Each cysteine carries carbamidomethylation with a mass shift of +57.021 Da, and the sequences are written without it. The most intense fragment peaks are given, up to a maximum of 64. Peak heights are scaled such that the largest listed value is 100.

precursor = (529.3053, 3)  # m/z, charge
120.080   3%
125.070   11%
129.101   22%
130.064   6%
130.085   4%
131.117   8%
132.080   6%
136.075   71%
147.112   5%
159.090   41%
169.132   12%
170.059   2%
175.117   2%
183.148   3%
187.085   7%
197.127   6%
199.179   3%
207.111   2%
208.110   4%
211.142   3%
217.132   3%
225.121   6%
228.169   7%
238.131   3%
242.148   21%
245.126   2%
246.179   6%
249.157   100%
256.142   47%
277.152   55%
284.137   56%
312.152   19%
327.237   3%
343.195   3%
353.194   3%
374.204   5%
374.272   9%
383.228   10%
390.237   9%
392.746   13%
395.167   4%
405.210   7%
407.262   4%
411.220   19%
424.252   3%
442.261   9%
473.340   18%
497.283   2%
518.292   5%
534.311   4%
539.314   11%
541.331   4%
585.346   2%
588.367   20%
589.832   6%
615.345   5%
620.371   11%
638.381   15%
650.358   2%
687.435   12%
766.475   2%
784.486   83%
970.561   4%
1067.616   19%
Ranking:
1. LYLQPWPVDVKVK picked at isotope +1	90%
PTMs: none | Chemical formula: C78H121N17O18 | Explained intensity: 85% | Neutral mass: 1584.894 Da (M+1 peak)
Peak annotations:
- 147.11: y1
- 246.18: y2
- 374.27: y3
- 473.34: y4
- 588.37: y5
- 687.44: y6
- 784.49: y7
- 392.75: y7(2+)
- 970.56: y8
- 1067.62: y9
- 534.31: y9(2+)
- 277.15: b2
- 390.24: b3
- 518.29: b4
- 615.35: b5
- 129.10: y1-H2O
- 130.09: y1-NH3
- 228.17: y2-H2O
- 766.48: y7-H2O
- 589.83: y10-NH3(2+)
- 249.16: a2
- 169.13: int(PV-CO)
- 197.13: int(PV)
- 242.15: int(LQ)
- 256.14: int(PW-CO)
- 284.14: int(PW)
- 312.15: int(PVD)
- 327.24: int(VKV)
- 343.20: int(DVK)
- 405.21: int(YLQ)
- 411.22: int(PVDV)
- 442.26: int(VDVK)
- 539.31: int(PVDVK)
- 638.38: int(PVDVKV)
- 136.08: Imm-Y
- 159.09: Imm-W

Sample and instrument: This sample is of Homo sapiens origin. Peptides were generated by digestion with trypsin. Fragmentation was done with HCD.